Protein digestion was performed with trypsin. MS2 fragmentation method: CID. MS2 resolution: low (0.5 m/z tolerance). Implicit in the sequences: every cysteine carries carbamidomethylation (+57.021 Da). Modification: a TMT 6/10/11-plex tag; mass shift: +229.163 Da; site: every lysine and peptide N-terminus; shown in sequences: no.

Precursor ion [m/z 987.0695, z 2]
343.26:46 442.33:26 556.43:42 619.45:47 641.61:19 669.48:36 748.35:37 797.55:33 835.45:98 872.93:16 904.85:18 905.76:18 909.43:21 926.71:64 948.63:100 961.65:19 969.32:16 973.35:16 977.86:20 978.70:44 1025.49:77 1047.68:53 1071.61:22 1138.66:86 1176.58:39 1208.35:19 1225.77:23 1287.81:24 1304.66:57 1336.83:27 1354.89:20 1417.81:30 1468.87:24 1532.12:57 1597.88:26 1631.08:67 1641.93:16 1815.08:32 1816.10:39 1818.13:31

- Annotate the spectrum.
  m/z 343.26: b_1
m/z 442.33: b_2
m/z 556.43: b_3
m/z 619.45: y_3
m/z 641.61: a_4
m/z 669.48: b_4
m/z 748.35: y_4
m/z 797.55: b_5
m/z 835.45: y_5
m/z 909.43: b_6-NH3
m/z 926.71: b_6
m/z 948.63: y_6
m/z 977.86: prec-H2O^2
m/z 1025.49: b_7
m/z 1047.68: y_7
m/z 1138.66: b_8
m/z 1176.58: y_8
m/z 1225.77: b_9
m/z 1287.81: y_9-NH3
m/z 1304.66: y_9
m/z 1336.83: b_10-H2O
m/z 1354.89: b_10
m/z 1417.81: y_10
m/z 1468.87: b_11
m/z 1532.12: y_11
m/z 1597.88: b_12
m/z 1631.08: y_12

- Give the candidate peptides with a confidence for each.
  IVNLQEVLSENEK (prob. 0.99)

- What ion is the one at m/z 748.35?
  Ion: y_4. m/z: 748.35. Corresponds to the last 4 residues (ENEK), charge 1+.

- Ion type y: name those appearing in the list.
  y3, y4, y5, y6, y7, y8, y9, y10, y11 and y12.

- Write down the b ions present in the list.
  b1, b2, b3, b4, b5, b6, b7, b8, b9, b10, b11 and b12.

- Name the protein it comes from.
  Structural maintenance of chromosomes protein 2 (Smc2, Q8CG48, Mus musculus), residues 260 to 272.